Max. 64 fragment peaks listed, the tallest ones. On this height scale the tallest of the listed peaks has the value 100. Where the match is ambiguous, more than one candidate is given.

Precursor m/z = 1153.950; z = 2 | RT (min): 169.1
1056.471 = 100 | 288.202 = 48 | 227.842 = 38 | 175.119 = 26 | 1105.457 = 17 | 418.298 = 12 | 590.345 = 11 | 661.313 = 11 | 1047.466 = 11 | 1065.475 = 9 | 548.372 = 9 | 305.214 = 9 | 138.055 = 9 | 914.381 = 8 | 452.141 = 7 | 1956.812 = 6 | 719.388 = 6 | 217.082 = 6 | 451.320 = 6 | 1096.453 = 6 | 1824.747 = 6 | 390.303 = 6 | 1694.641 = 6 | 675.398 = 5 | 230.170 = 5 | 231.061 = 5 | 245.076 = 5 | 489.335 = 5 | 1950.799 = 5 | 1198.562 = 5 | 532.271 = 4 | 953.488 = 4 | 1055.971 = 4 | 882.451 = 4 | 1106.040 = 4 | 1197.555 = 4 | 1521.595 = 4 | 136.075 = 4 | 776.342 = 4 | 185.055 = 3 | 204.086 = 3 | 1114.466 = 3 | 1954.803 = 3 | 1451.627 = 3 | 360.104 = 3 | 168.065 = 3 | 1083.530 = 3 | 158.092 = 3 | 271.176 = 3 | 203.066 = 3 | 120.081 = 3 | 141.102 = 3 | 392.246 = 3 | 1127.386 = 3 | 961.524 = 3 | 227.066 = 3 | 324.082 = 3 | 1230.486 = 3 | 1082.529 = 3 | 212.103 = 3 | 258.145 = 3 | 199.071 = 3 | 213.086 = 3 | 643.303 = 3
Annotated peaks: y2 at 288.202 | y1 at 175.119 | b1 at 418.298 | b3 at 590.345 | y5 at 661.313 | cleaved tag at 305.214 | b4 at 719.388 | a1 at 390.303 | b8 isotope at 1198.562 | y4 at 532.271 | b6 at 953.488 | b5 at 882.451 | b8 at 1197.555 | imm. Y at 136.075 | y6 at 776.342 | b7 isotope at 1083.530 | y1-NH3 at 158.092 | y2-NH3 at 271.176 | y9-H3PO4 at 1127.386 | b7 at 1082.529 | y5-H2O at 643.303
First choice: (tmtpro)-IGDEYAEDS(ph)S(ph)DEEDIR (99%)
Modifications: a TMTpro tag on the N-terminus, phosphorylation on S9 and phosphorylation on S10 | Chemical formula: C82[13C]7H138N20[15N]2O45P2 | Monoisotopic mass: 2305.8837 Da | Bond coverage: 12 of 15 | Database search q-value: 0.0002 | Neutral mass: 2305.885 Da | Order taken from the database: G2-D3, E13-D14

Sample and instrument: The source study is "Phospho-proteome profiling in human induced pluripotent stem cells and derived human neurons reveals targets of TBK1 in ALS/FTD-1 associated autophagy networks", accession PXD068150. Sample origin: Homo sapiens. The sample: method: TMTpro 18-plex, Orbitrap HCD MS2. Peptides were produced with trypsin as the protease. The fragmentation method was HCD.